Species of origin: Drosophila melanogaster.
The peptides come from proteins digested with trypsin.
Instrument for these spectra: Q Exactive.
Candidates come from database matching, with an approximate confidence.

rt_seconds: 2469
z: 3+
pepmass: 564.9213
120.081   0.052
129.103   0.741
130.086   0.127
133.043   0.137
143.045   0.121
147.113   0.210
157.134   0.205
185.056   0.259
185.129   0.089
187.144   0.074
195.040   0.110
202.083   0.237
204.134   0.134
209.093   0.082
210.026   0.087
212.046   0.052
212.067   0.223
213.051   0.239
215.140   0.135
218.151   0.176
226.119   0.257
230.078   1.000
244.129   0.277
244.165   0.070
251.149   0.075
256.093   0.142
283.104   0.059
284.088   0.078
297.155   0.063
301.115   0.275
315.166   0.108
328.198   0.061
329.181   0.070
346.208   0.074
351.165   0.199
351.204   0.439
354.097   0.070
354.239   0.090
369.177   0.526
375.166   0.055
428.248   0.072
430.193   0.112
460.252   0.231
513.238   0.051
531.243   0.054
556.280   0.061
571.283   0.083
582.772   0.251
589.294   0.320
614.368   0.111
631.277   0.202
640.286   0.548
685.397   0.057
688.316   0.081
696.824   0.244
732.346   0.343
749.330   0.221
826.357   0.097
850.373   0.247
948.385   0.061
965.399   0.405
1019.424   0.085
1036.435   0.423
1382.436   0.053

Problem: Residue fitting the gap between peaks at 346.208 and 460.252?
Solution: A residue mass of 114.043, that of asparagine (N), matches the observed gap of 114.044.

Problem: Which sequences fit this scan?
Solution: DNAIDKADTC[Carbamidomethyl]ENQAK [99%]

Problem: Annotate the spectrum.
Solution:
- y1, 147.113
- y2, 218.151
- y3, 346.208
- y4, 460.252
- y5, 589.294
- y6, 749.330
- y6++, 375.166
- y7, 850.373
- y8, 965.399
- y9, 1036.435
- y10++, 582.772
- y11++, 640.286
- y12++, 696.824
- y13++, 732.346
- b2, 230.078
- b3, 301.115
- y1-H2O, 129.103
- y1-NH3, 130.086
- y3-H2O, 328.198
- y3-NH3, 329.181
- y5-H2O, 571.283
- y8-NH3, 948.385
- y9-NH3, 1019.424
- y11-H2O++, 631.277
- y12-NH3++, 688.316
- b2-H2O, 212.067
- b2-NH3, 213.051
- b3-H2O, 283.104
- b3-NH3, 284.088
- b8-NH3, 826.357
- a2, 202.083
- AI-CO internal, 157.134
- AI internal, 185.129
- DK internal, 244.129
- DKA internal, 315.166
- AIDK internal, 428.248
- DKAD internal, 430.193
- immonium C(cam), 133.043

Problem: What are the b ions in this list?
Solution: b2 and b3.

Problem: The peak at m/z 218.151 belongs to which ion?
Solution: It is y2 at m/z 218.151: the last 2 residues (AK), charge 1+.

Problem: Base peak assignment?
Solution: The ion at m/z 230.078 is b2, corresponding to the first 2 residues (DN), charge 1+.